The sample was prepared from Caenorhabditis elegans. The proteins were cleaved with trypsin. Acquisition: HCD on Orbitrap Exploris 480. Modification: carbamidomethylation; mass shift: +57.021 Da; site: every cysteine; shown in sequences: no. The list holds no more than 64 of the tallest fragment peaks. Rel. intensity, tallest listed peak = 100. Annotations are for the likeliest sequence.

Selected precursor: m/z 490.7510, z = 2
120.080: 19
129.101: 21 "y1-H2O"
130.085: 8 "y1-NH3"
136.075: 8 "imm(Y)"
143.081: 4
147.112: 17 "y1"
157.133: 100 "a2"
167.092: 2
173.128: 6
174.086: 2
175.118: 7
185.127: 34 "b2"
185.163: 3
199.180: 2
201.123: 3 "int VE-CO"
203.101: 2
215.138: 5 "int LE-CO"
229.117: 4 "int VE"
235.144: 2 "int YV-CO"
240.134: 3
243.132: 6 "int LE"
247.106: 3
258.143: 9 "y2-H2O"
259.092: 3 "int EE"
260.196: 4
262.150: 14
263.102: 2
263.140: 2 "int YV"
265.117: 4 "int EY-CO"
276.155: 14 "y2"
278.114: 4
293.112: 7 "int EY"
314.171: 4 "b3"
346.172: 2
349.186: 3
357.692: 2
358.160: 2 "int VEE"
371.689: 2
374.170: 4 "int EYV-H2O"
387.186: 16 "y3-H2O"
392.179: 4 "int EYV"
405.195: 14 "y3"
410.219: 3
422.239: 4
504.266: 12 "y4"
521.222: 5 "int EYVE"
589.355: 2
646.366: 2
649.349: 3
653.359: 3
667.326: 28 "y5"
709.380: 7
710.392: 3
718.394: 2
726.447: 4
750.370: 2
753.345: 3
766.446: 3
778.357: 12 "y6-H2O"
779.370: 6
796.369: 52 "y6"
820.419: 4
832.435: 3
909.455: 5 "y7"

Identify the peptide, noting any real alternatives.
ALEYVEEK 0.99

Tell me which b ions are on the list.
b2 and b3.

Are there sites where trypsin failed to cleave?
No missed cleavages.

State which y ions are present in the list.
y1, y2, y3, y4, y5, y6 and y7.